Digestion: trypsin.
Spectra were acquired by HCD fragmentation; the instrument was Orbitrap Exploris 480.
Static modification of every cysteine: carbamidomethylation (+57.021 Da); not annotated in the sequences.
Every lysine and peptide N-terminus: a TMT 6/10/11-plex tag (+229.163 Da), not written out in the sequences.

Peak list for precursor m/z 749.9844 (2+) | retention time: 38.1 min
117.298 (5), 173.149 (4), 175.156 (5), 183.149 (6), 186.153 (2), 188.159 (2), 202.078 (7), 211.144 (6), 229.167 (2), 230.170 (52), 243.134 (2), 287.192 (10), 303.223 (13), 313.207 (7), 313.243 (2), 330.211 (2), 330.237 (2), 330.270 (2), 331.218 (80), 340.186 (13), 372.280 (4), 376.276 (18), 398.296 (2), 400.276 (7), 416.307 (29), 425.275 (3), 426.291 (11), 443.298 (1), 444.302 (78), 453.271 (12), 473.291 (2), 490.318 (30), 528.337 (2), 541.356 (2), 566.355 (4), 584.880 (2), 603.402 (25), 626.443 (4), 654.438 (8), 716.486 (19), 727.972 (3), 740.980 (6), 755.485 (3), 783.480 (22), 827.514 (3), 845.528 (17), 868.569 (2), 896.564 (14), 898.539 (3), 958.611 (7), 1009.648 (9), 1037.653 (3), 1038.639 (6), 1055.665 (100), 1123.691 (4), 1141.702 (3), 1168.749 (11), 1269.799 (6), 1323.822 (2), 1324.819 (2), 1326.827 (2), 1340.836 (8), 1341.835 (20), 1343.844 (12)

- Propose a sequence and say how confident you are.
  #1 TIPIEIINK: 99%

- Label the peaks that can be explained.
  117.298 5 ?
173.149 4 ?
175.156 5 ?
183.149 6 internal IP-28
186.153 2 ?
188.159 2 ?
202.078 7 ?
211.144 6 internal IP
229.167 2 ?
230.170 52 cleaved tag
243.134 2 internal IE
287.192 10 ?
303.223 13 a1
313.207 7 ?
313.243 2 ?
330.211 2 ?
330.237 2 ?
330.270 2 ?
331.218 80 b1
340.186 13 internal PIE
372.280 4 ?
376.276 18 y1
398.296 2 ?
400.276 7 ?
416.307 29 a2
425.275 3 ?
426.291 11 b2-18
443.298 1 ?
444.302 78 b2
453.271 12 internal IPIE
473.291 2 y2-17
490.318 30 y2
528.337 2 y7(2+)
541.356 2 b3
566.355 4 internal PIEII
584.880 2 y8(2+)
603.402 25 y3
626.443 4 a4
654.438 8 b4
716.486 19 y4
727.972 3 ?
740.980 6 prec-18(2+)
755.485 3 a5
783.480 22 b5
827.514 3 y5-18
845.528 17 y5
868.569 2 a6
896.564 14 b6
898.539 3 ?
958.611 7 y6
1009.648 9 b7
1037.653 3 y7-18
1038.639 6 y7-17
1055.665 100 y7
1123.691 4 b8
1141.702 3 ?
1168.749 11 y8
1269.799 6 ?
1323.822 2 ?
1324.819 2 ?
1326.827 2 ?
1340.836 8 ?
1341.835 20 ?
1343.844 12 ?

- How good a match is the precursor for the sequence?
  The m/z calculates to 749.9841, so the error is +0.4 ppm.

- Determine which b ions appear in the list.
  b1, b2, b3, b4, b5, b6, b7 and b8.